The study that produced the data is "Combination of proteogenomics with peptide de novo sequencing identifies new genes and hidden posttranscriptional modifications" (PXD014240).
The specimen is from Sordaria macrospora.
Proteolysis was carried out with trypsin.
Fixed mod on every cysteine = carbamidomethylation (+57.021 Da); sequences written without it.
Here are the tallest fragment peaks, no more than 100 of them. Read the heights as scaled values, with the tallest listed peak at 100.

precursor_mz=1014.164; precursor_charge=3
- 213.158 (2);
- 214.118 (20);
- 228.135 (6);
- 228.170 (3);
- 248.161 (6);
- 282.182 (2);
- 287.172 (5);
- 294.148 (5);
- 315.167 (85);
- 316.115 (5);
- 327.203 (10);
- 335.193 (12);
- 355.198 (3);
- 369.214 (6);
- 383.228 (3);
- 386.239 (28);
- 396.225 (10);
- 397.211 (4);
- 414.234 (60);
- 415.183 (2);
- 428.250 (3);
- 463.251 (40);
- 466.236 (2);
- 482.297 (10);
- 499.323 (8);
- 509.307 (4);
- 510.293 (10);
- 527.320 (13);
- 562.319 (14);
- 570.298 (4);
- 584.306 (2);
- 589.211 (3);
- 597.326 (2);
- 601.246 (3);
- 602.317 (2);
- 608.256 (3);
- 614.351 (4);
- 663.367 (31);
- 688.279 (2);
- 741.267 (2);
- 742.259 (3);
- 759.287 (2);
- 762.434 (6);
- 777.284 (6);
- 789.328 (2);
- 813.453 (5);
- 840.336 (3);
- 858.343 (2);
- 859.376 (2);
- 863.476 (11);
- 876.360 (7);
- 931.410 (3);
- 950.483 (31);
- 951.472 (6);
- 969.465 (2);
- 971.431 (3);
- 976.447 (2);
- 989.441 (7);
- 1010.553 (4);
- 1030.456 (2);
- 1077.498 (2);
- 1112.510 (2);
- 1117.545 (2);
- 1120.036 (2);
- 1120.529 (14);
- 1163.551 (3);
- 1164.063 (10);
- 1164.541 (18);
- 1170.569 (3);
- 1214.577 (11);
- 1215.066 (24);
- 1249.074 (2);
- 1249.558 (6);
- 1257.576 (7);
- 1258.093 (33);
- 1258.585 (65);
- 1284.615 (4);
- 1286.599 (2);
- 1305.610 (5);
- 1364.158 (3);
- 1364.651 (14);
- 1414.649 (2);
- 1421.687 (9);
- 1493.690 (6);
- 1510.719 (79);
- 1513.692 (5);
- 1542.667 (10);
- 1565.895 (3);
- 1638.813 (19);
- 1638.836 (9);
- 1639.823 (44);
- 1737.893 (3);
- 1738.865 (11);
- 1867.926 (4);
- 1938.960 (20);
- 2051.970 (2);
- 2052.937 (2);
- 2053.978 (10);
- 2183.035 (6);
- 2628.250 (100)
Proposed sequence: SLNVLSTSGEDAEVKPENCFTVTVGASTK
ID confidence: 0.99
Modified residues: only the fixed ones
Molecular formula: C128H210N34O49S
Theoretical neutral mass: 3039.4707 Da
Explained intensity: 49%
Bond coverage: 19 of 28
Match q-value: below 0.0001
Protein match: Trehalose-6-phosphate phosphatase (SMACR_07606, A0A8S9A197)
Taxon: Sordaria macrospora
Neutral mass: 3039.470 Da
Residues whose order the peaks leave open: S1-N3, G9-E13, P16-E17, G25-A26, T28-K29
Peak assignments: 248.161 y2 +TK | 335.193 y3 +S | 463.251 y5 +GA | 562.319 y6 +V | 663.367 y7 +T | 762.434 y8 +V | 863.476 y9 +T | 1010.553 y10 +F | 1170.569 y11 +C | 1284.615 y12 +N | 1510.719 y14 +PE | 1638.813 y15 +K | 1737.893 y16 +V | 1120.036 y21^2+ | 1163.551 y22^2+ +S | 1257.576 y24^2+ +ST | 315.167 b3 +SLN | 414.234 b4 +V | 527.320 b5 +L | 614.351 b6 +S | 1493.690 y14-NH3 | 1249.074 y24-NH3^2+ | 1305.610 y25-NH3^2+ | 396.225 b4-H2O | 397.211 b4-NH3 | 509.307 b5-H2O | 510.293 b5-NH3 | 597.326 b6-NH3 | 1738.865 b17-H2O | 287.172 a3 | 386.239 a4 | 499.323 a5 | 213.158 int(VL) | 214.118 int(NV) | 228.135 int(LN) | 228.170 int(VK) | 316.115 int(EDA) | 327.203 int(LNV) | 355.198 int(KPE) | 415.183 int(DAEV) | 428.250 int(AEVK)